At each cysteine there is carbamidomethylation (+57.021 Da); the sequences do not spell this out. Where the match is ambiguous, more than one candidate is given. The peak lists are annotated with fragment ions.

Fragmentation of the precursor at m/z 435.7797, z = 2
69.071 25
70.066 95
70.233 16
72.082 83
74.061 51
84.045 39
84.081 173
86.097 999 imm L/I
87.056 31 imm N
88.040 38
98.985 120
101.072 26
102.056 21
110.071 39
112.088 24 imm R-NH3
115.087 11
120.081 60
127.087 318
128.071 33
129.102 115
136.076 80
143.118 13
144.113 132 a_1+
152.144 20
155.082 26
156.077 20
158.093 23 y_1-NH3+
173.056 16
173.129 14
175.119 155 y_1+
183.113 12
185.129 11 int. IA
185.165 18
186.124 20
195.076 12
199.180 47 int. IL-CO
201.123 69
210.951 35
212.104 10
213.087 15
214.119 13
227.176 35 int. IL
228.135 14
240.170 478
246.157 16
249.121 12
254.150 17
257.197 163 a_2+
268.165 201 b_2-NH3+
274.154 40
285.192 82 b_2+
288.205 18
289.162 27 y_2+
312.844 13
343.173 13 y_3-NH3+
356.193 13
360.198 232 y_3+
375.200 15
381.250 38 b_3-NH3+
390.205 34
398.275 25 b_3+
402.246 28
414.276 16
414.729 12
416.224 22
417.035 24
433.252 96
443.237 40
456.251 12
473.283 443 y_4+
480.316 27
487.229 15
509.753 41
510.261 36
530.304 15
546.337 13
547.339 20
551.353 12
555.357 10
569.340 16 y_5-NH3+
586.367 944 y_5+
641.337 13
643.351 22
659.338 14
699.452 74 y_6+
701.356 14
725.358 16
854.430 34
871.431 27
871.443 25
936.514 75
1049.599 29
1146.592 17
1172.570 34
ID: K[+43.0058]ILIANR
Certainty: 0.90
Modified residues: carbamylation on K1; Molecular formula: C38H71N13O10; Theoretical neutral mass: 869.5447 Da; Intensity explained: 55%; Order not shown by the fragments: none

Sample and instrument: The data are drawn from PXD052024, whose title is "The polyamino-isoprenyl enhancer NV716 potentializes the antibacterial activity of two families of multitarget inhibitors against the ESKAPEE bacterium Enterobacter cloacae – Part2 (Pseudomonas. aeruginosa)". Species sampled: Pseudomonas aeruginosa BWHPSA046. The sample: strain: PAO1; material: total cell lysate; extract: streptavidin enrichment of desthiobiotin-clicked proteins. Protease: trypsin. The spectra were recorded on Q Exactive Plus. Note that fragments of known charge are reported as if singly charged.